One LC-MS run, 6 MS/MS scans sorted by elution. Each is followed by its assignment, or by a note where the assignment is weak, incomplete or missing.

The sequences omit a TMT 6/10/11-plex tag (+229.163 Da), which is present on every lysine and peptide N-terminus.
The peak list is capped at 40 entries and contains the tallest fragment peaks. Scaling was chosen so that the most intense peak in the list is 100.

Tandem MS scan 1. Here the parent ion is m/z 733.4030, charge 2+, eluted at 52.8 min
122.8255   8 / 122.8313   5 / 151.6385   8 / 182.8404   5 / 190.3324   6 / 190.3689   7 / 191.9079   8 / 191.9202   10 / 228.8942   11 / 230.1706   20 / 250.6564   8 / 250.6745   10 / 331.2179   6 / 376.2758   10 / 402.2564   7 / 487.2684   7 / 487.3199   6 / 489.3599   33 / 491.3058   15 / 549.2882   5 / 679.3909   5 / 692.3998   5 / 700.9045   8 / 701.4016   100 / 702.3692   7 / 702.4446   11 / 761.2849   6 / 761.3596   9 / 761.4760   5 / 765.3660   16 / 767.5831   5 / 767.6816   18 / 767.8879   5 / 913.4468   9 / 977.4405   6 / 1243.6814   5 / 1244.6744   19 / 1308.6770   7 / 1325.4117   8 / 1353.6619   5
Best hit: TAM[Oxidation]TDPDIK
Confidence in the match: good
Also possible: nothing close
Mods: oxidation on M3
Explained intensity: 47%
What each peak is:
122.8255   8 = ? / 122.8313   5 = ? / 151.6385   8 = ? / 182.8404   5 = ? / 190.3324   6 = ? / 190.3689   7 = ? / 191.9079   8 = ? / 191.9202   10 = ? / 228.8942   11 = ? / 230.1706   20 = cleaved tag / 250.6564   8 = ? / 250.6745   10 = ? / 331.2179   6 = b1 / 376.2758   10 = y1 / 402.2564   7 = b2 / 487.2684   7 = ? / 487.3199   6 = ? / 489.3599   33 = y2 / 491.3058   15 = ? / 549.2882   5 = b3 / 679.3909   5 = ? / 692.3998   5 = ? / 700.9045   8 = ? / 701.4016   100 = p-CH4SO^2 / 702.3692   7 = ? / 702.4446   11 = ? / 761.2849   6 = ? / 761.3596   9 = ? / 761.4760   5 = ? / 765.3660   16 = b5 / 767.5831   5 = ? / 767.6816   18 = ? / 767.8879   5 = ? / 913.4468   9 = b7-CH4SO / 977.4405   6 = b7 / 1243.6814   5 = ? / 1244.6744   19 = ? / 1308.6770   7 = ? / 1325.4117   8 = ? / 1353.6619   5 = ?

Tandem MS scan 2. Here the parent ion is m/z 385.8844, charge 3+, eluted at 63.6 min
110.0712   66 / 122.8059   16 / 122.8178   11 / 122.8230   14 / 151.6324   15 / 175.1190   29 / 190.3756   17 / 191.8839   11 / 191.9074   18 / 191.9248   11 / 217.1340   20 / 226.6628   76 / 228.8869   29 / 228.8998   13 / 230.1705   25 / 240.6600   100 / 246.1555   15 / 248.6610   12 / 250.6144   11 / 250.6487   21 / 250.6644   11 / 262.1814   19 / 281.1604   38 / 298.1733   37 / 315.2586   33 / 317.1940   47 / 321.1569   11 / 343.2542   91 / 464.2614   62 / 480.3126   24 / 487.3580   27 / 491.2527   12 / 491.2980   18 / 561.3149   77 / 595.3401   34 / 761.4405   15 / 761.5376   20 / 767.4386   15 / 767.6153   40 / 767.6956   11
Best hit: IHDPFAAR
Confidence in the match: good
Also possible: nothing close
Mods: only the fixed ones
Explained intensity: 58%
What each peak is:
110.0712   66 = imm. H / 122.8059   16 = ? / 122.8178   11 = ? / 122.8230   14 = ? / 151.6324   15 = ? / 175.1190   29 = y1 / 190.3756   17 = ? / 191.8839   11 = ? / 191.9074   18 = ? / 191.9248   11 = ? / 217.1340   20 = ? / 226.6628   76 = ? / 228.8869   29 = ? / 228.8998   13 = ? / 230.1705   25 = cleaved tag / 240.6600   100 = b2^2 / 246.1555   15 = y2 / 248.6610   12 = ? / 250.6144   11 = ? / 250.6487   21 = ? / 250.6644   11 = ? / 262.1814   19 = ? / 281.1604   38 = y5^2 / 298.1733   37 = b3^2 / 315.2586   33 = a1 / 317.1940   47 = y3 / 321.1569   11 = ? / 343.2542   91 = b1 / 464.2614   62 = y4 / 480.3126   24 = b2 / 487.3580   27 = ? / 491.2527   12 = ? / 491.2980   18 = ? / 561.3149   77 = y5 / 595.3401   34 = b3 / 761.4405   15 = ? / 761.5376   20 = ? / 767.4386   15 = ? / 767.6153   40 = ? / 767.6956   11 = ?

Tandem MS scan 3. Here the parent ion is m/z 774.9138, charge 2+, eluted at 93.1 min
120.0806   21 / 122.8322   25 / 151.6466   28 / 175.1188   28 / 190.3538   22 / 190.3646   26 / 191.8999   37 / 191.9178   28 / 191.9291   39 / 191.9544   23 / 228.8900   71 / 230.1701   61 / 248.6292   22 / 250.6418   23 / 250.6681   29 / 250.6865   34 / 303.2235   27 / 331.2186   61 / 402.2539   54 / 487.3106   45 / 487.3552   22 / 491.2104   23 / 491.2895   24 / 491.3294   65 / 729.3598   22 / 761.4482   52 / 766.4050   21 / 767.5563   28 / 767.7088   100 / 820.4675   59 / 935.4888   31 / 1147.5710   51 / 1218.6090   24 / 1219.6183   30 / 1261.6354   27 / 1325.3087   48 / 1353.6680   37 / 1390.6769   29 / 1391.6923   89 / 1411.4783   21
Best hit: TAPDDASFVQLR
Confidence in the match: good
Also possible: nothing close
Mods: only the fixed ones
Explained intensity: 34%
Taxon: Lacticaseibacillus rhamnosus
What each peak is:
120.0806   21 = imm. F / 122.8322   25 = ? / 151.6466   28 = ? / 175.1188   28 = y1 / 190.3538   22 = ? / 190.3646   26 = ? / 191.8999   37 = ? / 191.9178   28 = ? / 191.9291   39 = ? / 191.9544   23 = ? / 228.8900   71 = ? / 230.1701   61 = cleaved tag / 248.6292   22 = ? / 250.6418   23 = ? / 250.6681   29 = ? / 250.6865   34 = ? / 303.2235   27 = a1 / 331.2186   61 = b1 / 402.2539   54 = b2 / 487.3106   45 = ? / 487.3552   22 = ? / 491.2104   23 = ? / 491.2895   24 = ? / 491.3294   65 = ? / 729.3598   22 = b5 / 761.4482   52 = ? / 766.4050   21 = p-NH3^2 / 767.5563   28 = ? / 767.7088   100 = ? / 820.4675   59 = y7 / 935.4888   31 = y8 / 1147.5710   51 = y10 / 1218.6090   24 = y11 / 1219.6183   30 = y11 isotope / 1261.6354   27 = b10 / 1325.3087   48 = ? / 1353.6680   37 = ? / 1390.6769   29 = ? / 1391.6923   89 = ? / 1411.4783   21 = ?

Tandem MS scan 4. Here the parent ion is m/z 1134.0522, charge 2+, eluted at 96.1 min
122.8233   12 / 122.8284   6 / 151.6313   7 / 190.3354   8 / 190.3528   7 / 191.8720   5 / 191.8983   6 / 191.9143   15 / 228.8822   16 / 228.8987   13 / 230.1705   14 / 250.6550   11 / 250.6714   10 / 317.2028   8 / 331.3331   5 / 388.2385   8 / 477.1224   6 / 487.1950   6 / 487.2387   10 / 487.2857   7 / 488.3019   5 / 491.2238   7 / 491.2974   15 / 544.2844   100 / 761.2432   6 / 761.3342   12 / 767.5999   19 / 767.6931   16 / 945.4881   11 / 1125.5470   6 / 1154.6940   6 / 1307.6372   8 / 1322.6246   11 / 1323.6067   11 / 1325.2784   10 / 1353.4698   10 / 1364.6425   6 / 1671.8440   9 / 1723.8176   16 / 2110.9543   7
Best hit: SAGAGGLSDGAYAVAMDPNTGR
Confidence in the match: tentative
Also possible: nothing close
What each peak is:
122.8233   12 = ? / 122.8284   6 = ? / 151.6313   7 = ? / 190.3354   8 = ? / 190.3528   7 = ? / 191.8720   5 = ? / 191.8983   6 = ? / 191.9143   15 = ? / 228.8822   16 = ? / 228.8987   13 = ? / 230.1705   14 = cleaved tag / 250.6550   11 = ? / 250.6714   10 = ? / 317.2028   8 = b1 / 331.3331   5 = ? / 388.2385   8 = b2 / 477.1224   6 = ? / 487.1950   6 = ? / 487.2387   10 = ? / 487.2857   7 = ? / 488.3019   5 = ? / 491.2238   7 = ? / 491.2974   15 = ? / 544.2844   100 = y5 / 761.2432   6 = ? / 761.3342   12 = ? / 767.5999   19 = ? / 767.6931   16 = ? / 945.4881   11 = b9 / 1125.5470   6 = p-NH3^2 / 1154.6940   6 = ? / 1307.6372   8 = b13 / 1322.6246   11 = y13 / 1323.6067   11 = ? / 1325.2784   10 = ? / 1353.4698   10 = ? / 1364.6425   6 = ? / 1671.8440   9 = ? / 1723.8176   16 = b17 / 2110.9543   7 = ?

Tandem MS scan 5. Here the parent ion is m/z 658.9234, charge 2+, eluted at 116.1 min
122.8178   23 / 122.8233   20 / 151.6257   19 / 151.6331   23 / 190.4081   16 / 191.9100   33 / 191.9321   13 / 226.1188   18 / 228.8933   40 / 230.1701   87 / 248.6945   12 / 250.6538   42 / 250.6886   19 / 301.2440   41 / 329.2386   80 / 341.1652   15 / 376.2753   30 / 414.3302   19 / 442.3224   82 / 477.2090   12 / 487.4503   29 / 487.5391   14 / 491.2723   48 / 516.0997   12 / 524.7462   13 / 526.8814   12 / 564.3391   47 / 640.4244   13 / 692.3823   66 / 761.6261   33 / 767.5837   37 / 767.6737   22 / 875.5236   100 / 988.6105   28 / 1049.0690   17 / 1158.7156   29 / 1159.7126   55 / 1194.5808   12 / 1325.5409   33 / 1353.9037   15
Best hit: VLPTIGMK
Confidence in the match: fair
Also possible: nothing close
What each peak is:
122.8178   23 = ? / 122.8233   20 = ? / 151.6257   19 = ? / 151.6331   23 = ? / 190.4081   16 = ? / 191.9100   33 = ? / 191.9321   13 = ? / 226.1188   18 = ? / 228.8933   40 = ? / 230.1701   87 = cleaved tag / 248.6945   12 = ? / 250.6538   42 = ? / 250.6886   19 = ? / 301.2440   41 = a1 / 329.2386   80 = b1 / 341.1652   15 = ? / 376.2753   30 = y1 / 414.3302   19 = a2 / 442.3224   82 = b2 / 477.2090   12 = ? / 487.4503   29 = ? / 487.5391   14 = ? / 491.2723   48 = ? / 516.0997   12 = ? / 524.7462   13 = ? / 526.8814   12 = ? / 564.3391   47 = y3 / 640.4244   13 = b4 / 692.3823   66 = ? / 761.6261   33 = ? / 767.5837   37 = ? / 767.6737   22 = ? / 875.5236   100 = y6 / 988.6105   28 = y7 / 1049.0690   17 = ? / 1158.7156   29 = ? / 1159.7126   55 = ? / 1194.5808   12 = ? / 1325.5409   33 = ? / 1353.9037   15 = ?

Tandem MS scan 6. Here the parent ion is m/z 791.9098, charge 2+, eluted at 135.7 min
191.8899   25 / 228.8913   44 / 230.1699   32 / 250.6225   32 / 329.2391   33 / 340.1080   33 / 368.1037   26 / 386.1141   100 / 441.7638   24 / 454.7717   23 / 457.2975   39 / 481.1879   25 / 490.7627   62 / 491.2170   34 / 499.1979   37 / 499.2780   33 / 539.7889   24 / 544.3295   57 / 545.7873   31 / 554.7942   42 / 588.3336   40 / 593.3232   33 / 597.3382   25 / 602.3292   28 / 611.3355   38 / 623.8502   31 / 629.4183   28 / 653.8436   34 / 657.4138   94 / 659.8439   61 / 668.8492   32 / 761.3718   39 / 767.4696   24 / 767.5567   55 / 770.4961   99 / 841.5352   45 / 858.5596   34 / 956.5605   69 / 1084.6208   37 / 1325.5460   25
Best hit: no confident match

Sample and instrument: Species of origin: Lacticaseibacillus rhamnosus. Sample details: strain: BS-Pro-8 (KCTC 15876BP); material: bacterial vesicles (extracellular vesicles and cell-derived vesicles, pooled); method: TMT 6-plex, nano-LC C18, Orbitrap Exploris 480; tmt channels: extracellular vesicles and cell-derived vesicles. The proteins underwent trypsin digestion. Fragmentation was carried out by HCD.